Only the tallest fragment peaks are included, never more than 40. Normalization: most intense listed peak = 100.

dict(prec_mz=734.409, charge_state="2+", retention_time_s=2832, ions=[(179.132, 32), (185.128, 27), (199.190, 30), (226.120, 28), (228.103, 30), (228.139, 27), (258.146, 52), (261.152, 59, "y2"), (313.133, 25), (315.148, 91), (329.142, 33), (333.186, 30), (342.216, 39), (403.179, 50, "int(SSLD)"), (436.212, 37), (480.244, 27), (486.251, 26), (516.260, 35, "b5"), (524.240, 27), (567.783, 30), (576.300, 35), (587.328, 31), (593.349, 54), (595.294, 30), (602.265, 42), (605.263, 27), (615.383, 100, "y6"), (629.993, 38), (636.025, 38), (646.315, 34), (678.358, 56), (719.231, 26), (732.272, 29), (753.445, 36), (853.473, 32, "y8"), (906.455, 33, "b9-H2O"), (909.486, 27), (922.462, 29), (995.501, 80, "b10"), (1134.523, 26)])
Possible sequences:
1. LSSLDVTHAALVNK (confidence 90%)
Elemental formula: C64H110N18O21
Monoisotopic mass: 1466.8093 Da
Intensity explained: 25%
Backbone bonds with an ion: 5 of 13
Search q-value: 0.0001
Observed mass: 1466.803 Da

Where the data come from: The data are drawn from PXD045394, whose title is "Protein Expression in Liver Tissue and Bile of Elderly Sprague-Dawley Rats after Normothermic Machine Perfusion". Species sampled: Rattus norvegicus. Digest: trypsin. Instrument | impact II.